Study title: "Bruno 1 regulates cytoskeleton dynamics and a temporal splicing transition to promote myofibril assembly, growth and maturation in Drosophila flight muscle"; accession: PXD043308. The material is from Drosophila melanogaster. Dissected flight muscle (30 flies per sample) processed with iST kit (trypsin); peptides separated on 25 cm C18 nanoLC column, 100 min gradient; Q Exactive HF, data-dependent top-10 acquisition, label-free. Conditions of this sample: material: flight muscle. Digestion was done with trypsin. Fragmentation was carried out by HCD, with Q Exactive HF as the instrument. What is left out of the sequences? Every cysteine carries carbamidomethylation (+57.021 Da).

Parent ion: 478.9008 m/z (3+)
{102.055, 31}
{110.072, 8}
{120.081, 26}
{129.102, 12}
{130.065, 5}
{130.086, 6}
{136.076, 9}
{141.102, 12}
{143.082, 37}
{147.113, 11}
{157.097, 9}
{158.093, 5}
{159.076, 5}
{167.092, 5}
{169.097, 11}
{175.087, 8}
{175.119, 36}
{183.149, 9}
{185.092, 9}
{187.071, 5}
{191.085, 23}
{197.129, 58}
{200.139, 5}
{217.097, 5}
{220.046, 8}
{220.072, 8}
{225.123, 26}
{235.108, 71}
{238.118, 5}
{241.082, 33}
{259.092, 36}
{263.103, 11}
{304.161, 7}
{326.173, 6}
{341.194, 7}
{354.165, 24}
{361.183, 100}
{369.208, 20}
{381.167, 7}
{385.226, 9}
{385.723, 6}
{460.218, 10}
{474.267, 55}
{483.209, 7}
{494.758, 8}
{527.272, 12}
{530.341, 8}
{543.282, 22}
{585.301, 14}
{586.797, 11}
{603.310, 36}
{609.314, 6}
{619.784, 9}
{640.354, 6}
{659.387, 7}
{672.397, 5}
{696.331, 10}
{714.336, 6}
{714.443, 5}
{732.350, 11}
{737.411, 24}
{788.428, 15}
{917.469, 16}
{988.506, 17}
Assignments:
y1 +K 147.113
y4 +QVR 530.341
y5 +E 659.387
y6 +E 788.428
y7 +E 917.469
y8 +A 988.506
y8²⁺ 494.758
y9²⁺ +P 543.282
y10²⁺ +S 586.797
b2 +DF 263.103
y1-H2O 129.102
y1-NH3 130.086
a2 235.108
imm. E 102.055
imm. F 120.081
Putative peptide: DFSPAEEEQVRK [firm, 99%]
Precursor error: +1.3 ppm; Share of listed intensity explained: 26%; Bonds covered: 8 of 11; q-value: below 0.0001; Species: Drosophila melanogaster; Observed mass: 1433.681 Da; Order taken from the database: D1-F2, Q9-R11